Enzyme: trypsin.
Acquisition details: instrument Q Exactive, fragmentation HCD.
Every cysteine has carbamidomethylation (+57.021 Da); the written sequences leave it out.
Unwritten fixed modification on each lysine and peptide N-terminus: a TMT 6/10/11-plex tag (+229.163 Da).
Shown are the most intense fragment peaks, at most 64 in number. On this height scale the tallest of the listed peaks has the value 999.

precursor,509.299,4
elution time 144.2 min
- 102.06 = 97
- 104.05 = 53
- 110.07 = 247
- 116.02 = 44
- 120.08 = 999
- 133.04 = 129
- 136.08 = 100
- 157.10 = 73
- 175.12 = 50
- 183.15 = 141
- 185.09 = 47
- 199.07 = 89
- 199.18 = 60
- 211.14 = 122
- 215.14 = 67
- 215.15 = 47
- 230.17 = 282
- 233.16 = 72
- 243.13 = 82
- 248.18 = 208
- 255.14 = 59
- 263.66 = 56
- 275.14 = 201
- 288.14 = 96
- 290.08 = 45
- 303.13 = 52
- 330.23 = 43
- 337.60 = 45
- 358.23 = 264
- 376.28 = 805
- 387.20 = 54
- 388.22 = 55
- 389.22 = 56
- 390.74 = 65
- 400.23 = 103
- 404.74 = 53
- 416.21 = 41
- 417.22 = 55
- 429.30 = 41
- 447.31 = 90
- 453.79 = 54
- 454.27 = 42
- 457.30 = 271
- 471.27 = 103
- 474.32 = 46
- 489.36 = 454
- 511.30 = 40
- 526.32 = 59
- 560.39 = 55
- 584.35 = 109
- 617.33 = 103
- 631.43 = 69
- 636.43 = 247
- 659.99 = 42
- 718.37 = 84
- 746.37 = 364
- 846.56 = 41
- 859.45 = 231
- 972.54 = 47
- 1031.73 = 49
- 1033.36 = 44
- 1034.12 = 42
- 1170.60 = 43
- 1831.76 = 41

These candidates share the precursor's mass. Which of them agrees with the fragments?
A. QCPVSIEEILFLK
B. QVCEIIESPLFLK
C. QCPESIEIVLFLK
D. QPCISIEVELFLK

QVCEIIESPLFLK, labeled B. b and y ions matched: 4 for A, 10 for B, 4 for C and 4 for D.

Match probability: 99%
Fragment annotation: 102.06 = imm(E); 120.08 = imm(F); 133.04 = imm(C(cam)); 157.10 = SP-CO internal; 183.15 = PL-CO internal; 185.09 = SP internal; 211.14 = PL internal; 215.14 = EI-CO internal; 230.17 = cleaved tag; 243.13 = EI internal; 290.08 = CE internal; 330.23 = a1; 358.23 = b1; 376.28 = y1; 429.30 = a2; 457.30 = b2; 489.36 = y2; 617.33 = b3; 636.43 = y3; 718.37 = a4; 746.37 = b4; 846.56 = y5; 859.45 = b5; 972.54 = b6; 1170.60 = b8-H2O